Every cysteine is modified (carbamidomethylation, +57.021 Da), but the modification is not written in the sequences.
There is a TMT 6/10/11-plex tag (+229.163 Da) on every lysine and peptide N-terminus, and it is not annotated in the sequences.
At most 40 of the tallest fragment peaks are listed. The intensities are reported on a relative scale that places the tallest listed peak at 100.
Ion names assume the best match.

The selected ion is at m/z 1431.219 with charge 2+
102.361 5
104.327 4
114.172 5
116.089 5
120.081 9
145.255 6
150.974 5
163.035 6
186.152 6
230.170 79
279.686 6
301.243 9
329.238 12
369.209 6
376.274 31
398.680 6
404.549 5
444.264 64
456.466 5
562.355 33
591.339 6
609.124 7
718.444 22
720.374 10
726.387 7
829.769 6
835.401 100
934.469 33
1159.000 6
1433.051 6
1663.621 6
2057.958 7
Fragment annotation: 376.274 -> y1, 562.355 -> y2, 718.444 -> y4, 329.238 -> b1, 444.264 -> b2, 720.374 -> b4, 835.401 -> b5, 934.469 -> b6, 301.243 -> a1, 120.081 -> imm(F), 230.170 -> tag ion
Best candidate: VDFEDVIAEPEGTYSFDGVWK - 90%
PTMs: only the fixed ones
Order taken from the database: F3-E4, I7-D17, G18-V19

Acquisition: The sample derives from Mus musculus. Conditions of this sample: strain: C57BL/6 background; material: tibialis anterior muscle; health: mixed: healthy and Duchenne muscular dystrophy models; time: 16 weeks of age; multiplexed genotypes: wild type, mdx, mdx52 (3 mice each); fraction: IEF fraction 01. The proteins had been digested by trypsin. The mass spectrometer used was Q Exactive, with HCD as the fragmentation method.